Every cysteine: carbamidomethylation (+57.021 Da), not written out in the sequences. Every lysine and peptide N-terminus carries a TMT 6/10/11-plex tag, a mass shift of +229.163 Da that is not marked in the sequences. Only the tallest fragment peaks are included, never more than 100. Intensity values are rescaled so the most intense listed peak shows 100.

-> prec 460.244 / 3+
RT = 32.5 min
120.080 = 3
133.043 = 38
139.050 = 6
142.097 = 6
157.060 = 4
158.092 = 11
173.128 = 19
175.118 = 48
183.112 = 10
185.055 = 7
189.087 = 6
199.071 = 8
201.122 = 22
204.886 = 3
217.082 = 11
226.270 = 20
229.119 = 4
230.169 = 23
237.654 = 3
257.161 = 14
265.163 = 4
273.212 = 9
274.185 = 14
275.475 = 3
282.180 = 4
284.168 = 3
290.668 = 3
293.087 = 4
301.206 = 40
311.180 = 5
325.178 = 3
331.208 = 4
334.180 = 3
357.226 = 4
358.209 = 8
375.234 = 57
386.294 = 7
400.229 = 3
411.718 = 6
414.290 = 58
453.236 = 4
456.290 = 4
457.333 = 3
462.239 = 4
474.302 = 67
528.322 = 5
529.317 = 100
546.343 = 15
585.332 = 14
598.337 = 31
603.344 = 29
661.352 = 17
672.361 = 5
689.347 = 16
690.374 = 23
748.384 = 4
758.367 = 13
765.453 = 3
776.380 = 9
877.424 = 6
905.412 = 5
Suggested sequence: ALDCSEVTVR [0.99]
Modified residues: only the fixed ones
Formula: C54[13C]4H100N15[15N]O20S
Theoretical neutral mass: 1377.7125 Da
Matched intensity: 82%
Backbone bonds with an ion: 9 of 9
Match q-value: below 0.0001
Protein match: Nicotinate phosphoribosyltransferase (NAPRT, Q6XQN6)
Protein's organism: Homo sapiens
Stretches of unproven order: none
Peak annotations: y1 at 175.118; y2 at 274.185; y3 at 375.234; y4 at 474.302; y4^2 at 237.654; y5 at 603.344; y6 at 690.374; b1 at 301.206; b2 at 414.290; b3 at 529.317; b4 at 689.347; b5 at 776.380; b6 at 905.412; y1-NH3 at 158.092; y2-NH3 at 257.161; y3-H2O at 357.226; y3-NH3 at 358.209; y4-H2O at 456.290; y5-H2O at 585.332; y6-H2O at 672.361; b5-H2O at 758.367; a1 at 273.212; a2 at 386.294; a4 at 661.352; a5 at 748.384; a6 at 877.424; internal VT-CO at 173.128; internal VT-H2O at 183.112; internal SE-CO at 189.087; internal SE-H2O at 199.071; internal VT at 201.122; internal SE at 217.082; internal LD at 229.119; C(cam) immonium at 133.043; whole tag at 230.169

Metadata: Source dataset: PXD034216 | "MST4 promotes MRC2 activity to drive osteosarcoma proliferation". Species: Homo sapiens. Experimental condition: strain: SaOS-2; material: osteosarcoma cells; tmt mix: MST4 overexpression and empty vector control, three replicates each. Proteins were subjected to digestion with trypsin. The instrument in this experiment was Orbitrap Fusion; ions were fragmented by HCD.